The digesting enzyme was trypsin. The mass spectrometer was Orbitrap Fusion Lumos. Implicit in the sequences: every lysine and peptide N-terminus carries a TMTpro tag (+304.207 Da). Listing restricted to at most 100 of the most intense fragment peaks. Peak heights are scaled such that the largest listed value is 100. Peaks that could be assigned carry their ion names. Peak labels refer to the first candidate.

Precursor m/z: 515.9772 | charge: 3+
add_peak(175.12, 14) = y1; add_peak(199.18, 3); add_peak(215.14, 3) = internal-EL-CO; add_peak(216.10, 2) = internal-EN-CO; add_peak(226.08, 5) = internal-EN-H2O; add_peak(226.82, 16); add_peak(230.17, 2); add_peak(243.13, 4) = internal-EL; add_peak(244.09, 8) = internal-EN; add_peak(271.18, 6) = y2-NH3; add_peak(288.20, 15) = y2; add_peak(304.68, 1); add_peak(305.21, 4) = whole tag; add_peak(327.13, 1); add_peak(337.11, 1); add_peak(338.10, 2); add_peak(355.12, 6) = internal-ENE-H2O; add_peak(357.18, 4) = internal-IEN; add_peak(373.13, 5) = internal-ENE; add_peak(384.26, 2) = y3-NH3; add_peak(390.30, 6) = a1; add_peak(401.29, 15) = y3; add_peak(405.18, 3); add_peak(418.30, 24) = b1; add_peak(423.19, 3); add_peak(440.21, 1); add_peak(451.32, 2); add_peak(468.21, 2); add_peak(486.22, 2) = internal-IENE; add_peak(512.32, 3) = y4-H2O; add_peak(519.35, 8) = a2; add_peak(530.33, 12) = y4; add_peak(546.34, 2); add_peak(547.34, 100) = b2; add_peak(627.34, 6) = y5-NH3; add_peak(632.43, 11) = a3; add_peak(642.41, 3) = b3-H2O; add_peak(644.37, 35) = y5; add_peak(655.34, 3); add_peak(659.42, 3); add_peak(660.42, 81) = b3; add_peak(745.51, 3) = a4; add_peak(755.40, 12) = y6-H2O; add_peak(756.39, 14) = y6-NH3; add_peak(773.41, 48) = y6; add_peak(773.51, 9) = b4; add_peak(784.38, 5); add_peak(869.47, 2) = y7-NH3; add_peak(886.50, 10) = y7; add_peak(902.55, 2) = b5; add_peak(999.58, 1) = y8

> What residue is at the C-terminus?
Arginine, symbol R.

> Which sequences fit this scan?
LELIENEILR 99%

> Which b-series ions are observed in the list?
b1, b2, b3, b4 and b5.

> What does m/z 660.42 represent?
The ion b3 accounts for m/z 660.42: the first 3 residues (LEL), charge 1+.

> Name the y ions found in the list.
y1, y2, y3, y4, y5, y6, y7 and y8.